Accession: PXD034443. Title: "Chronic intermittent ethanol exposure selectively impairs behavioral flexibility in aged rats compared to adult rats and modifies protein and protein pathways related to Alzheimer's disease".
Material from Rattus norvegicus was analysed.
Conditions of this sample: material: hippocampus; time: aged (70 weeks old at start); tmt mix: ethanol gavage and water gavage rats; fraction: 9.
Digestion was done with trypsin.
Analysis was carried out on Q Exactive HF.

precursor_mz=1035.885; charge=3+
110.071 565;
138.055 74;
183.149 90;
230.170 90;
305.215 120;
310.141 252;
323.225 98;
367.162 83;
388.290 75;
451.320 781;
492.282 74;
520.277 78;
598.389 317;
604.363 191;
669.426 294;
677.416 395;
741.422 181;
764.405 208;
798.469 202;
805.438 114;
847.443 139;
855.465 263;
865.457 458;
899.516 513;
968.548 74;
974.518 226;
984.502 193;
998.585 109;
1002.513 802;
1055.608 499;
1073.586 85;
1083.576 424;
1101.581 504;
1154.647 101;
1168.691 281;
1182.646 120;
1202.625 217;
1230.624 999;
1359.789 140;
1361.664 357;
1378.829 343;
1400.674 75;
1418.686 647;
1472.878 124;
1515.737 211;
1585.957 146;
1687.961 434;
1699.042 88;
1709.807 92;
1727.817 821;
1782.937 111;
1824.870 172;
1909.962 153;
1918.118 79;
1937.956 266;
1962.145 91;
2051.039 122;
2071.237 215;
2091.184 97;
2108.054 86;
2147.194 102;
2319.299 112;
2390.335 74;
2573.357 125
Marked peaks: 451.320 y1, 598.389 y2, 669.426 y3, 798.469 y4, 899.516 y5, 998.585 y6, 1055.608 y7, 1168.691 y8, 1378.829 y10, 1687.961 y13, 764.405 b3, 865.457 b4, 1002.513 b5, 1101.581 b6, 1230.624 b7, 1361.664 b8, 1418.686 b9, 1515.737 b10, 1727.817 b12, 1824.870 b13, 1937.956 b14, 2051.039 b15, 2108.054 b16, 847.443 b4-H2O, 984.502 b5-H2O, 1083.576 b6-H2O, 1400.674 b9-H2O, 1709.807 b12-H2O, 974.518 a5, 1073.586 a6, 1202.625 a7, 1909.962 a14, 310.141 int(PPD), 367.162 int(GPPD), 520.277 int(PPDPI), 110.071 imm. H, 305.215 whole tag
First choice: [TMTpro]-SWWTHVEMGPPDPILGVTEAFK[TMTpro] - 0.99
Modifications: a TMTpro tag on the N-terminus and a TMTpro tag on K22
Molecular formula: C133[13C]14H219N29[15N]4O38S
Calculated monoisotopic mass: 3104.6291 Da
Intensity explained: 78%
Precursor neutral mass: 3104.633 Da
Order not fixed by the main ion series: S1-W3, P11-D12